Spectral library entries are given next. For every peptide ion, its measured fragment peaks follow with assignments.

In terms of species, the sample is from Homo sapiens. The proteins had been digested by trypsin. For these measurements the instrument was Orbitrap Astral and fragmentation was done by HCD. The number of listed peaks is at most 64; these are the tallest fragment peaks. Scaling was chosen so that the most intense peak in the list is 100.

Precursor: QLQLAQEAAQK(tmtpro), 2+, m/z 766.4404
110.071 12
136.075 9
195.086 12
197.127 25
213.085 10
214.154 25 a2
224.138 18 b2-H2O
225.123 25 b2-NH3
230.169 11
242.149 33 b2
269.111 9
284.124 7
305.215 12 whole tag
313.186 19 int. QLA
325.123 10
333.180 11
335.204 13
352.198 30 b3-H2O
353.182 100 b3-NH3
354.177 11
355.162 11
370.207 69 b3
383.213 12
424.223 9
426.268 16 int. LQLA
437.284 7
441.243 24 int. QLAQ
451.320 83 y1
461.304 7
465.287 14 b4-H2O
466.265 23 b4-NH3
480.777 10 y6-H2O²⁺
486.246 9
511.223 9
520.284 9
532.340 21
537.308 11 b5-NH3
549.299 10
554.326 12 b5
579.380 43 y2
580.834 13
620.338 9
624.307 13
636.316 19
650.415 38 y3
669.414 15
686.395 8
721.452 36 y4
734.396 9
808.368 11
850.491 18 y5
896.473 11
943.015 12
961.541 17
978.550 26 y6
1032.575 8
1049.583 26 y7
1059.460 11
1162.698 22
1254.445 8
1321.612 10
1371.660 15
1377.697 9
1981.863 10
Assignment confidence: 0.99

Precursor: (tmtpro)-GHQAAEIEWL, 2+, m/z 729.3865
136.075 15
159.092 46 Imm-W
230.174 11
231.163 9
243.134 14
244.092 16
255.145 21
263.070 15
265.154 11
270.124 9
272.022 10
291.627 13
298.138 10
300.676 14
301.153 25
305.218 8
314.181 31
318.179 12 y2
349.697 100
359.556 11
375.149 9
385.216 67 b5²⁺
411.210 8
427.225 15
434.909 20
435.741 21
448.916 17
449.736 93 b6²⁺
451.318 26
473.235 17
499.296 51 b2
500.243 12
506.278 16 b7²⁺
516.313 9
532.997 13
557.294 8
591.313 13
608.372 20
614.322 22
624.263 29
627.352 22 b3
698.340 10
698.384 16 b4
700.342 12
717.400 12
769.425 14 b5
774.471 9
791.329 12
811.972 10
819.946 10
826.493 11
861.491 12
870.468 10 a6
898.464 11 b6
919.441 9
976.466 13
980.501 8
1015.049 10
1033.026 9
1140.591 8 b8
1262.684 12
1290.706 10
1705.867 8
1760.312 10
Assignment confidence: 0.99